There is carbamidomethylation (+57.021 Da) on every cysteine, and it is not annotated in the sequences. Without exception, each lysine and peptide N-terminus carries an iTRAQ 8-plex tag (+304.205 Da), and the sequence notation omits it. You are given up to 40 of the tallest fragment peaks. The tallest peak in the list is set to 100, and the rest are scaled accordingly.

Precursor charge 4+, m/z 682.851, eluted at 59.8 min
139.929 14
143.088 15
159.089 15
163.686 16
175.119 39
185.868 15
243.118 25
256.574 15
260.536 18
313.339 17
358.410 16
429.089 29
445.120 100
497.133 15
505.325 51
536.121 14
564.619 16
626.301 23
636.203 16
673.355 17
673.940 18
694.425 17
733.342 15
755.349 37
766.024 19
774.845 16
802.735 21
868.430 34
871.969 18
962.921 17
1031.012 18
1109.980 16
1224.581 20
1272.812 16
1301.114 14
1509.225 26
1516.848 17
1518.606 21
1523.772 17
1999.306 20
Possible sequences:
1. SLVESGCPASIVNELIENAHER (90%)
Formula: C108[13C]7H190N33[15N]O40S
Calculated mass: 2727.3804 Da
Explained intensity: 27%
Bonds covered: 8 of 21
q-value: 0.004
Source protein: E3 ubiquitin-protein ligase NRDP1 (Rnf41, G3V930)
Neutral mass: 2727.375 Da
Annotated peaks: b2 (505.325); y1 (175.119); y6 (755.349); y7 (868.430); y5 (626.301); y10 (1224.581); y13 (1523.772); y15^3 (564.619)

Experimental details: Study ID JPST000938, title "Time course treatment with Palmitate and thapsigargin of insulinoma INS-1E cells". Derived from Rattus rattus. Sample conditions: material: INS-1E insulinoma cells; strain: INS-1E. The digest was prepared with trypsin. Setup: LTQ Orbitrap Velos, HCD.